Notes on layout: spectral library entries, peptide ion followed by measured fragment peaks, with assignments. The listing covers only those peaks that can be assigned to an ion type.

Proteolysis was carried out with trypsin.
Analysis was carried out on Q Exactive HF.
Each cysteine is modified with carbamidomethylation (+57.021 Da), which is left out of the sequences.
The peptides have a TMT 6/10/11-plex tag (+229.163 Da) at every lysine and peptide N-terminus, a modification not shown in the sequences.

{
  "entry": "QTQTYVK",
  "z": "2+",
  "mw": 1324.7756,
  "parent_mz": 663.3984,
  "mass": [136.076,230.171,330.235,358.230,376.276,587.336,638.406,688.379,739.455,851.445,968.560],
  "RelativeIntensity": [106,999,230,373,392,95,79,76,92,84,96],
  "annotation": ["Y immonium","cleaved tag","a1","b1","y1","b3","y3","b4","y4","b5","y6"]
}
Match probability: 99%

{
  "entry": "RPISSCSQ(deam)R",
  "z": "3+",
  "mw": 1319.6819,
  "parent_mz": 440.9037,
  "mass": [112.088,133.044,158.093,175.120,193.640,230.171,233.653,385.740,391.195,434.900,465.754,483.325,500.268,509.274,551.226,573.794,579.383,638.258,725.290,935.424],
  "RelativeIntensity": [264,161,223,999,93,425,76,79,162,100,140,83,78,84,219,169,155,297,381,161],
  "annotation": ["R-NH3 immonium","C(cam) immonium","y1-NH3","y1","b1++","cleaved tag","b2-NH3++","b5++","y3","precursor-H2O+++","b6++","b2","b7-H2O++","b7++","y4","b8++","b3-NH3","y5","y6","y8"]
}
Match probability: 99%